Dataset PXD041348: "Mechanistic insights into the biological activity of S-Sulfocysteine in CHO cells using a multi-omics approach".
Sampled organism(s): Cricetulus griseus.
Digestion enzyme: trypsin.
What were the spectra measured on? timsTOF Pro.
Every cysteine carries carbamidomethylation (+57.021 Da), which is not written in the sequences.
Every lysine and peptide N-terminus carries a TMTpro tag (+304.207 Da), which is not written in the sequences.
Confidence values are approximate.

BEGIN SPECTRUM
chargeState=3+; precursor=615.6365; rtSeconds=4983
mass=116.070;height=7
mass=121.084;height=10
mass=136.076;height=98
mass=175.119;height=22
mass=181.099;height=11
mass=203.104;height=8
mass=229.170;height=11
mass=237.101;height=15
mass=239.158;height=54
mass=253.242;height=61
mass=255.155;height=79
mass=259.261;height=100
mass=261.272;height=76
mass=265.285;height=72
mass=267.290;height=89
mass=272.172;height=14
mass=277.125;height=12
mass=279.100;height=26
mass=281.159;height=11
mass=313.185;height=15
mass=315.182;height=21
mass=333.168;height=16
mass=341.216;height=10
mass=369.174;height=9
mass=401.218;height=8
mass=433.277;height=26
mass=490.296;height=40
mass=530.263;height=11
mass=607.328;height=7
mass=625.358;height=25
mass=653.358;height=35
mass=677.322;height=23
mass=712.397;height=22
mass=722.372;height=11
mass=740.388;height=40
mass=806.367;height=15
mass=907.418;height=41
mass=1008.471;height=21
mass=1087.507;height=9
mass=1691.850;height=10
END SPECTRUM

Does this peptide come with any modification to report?
No, nothing to report.

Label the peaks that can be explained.
ion	m/z
y1	175.12
y2	272.17
y3	401.22
y4	530.26
y5	677.32
y6	806.37
y7	907.42
y8	1008.47
b1	433.28
b2	490.30
b3	653.36
b4	740.39
y9-H2O	1087.51
b4-H2O	722.37
a3	625.36
a4	712.40
imm(Y)	136.08

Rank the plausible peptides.
1. QGYSPTTEFEEPR (prob. 0.99)

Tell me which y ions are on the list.
y1, y2, y3, y4, y5, y6, y7 and y8.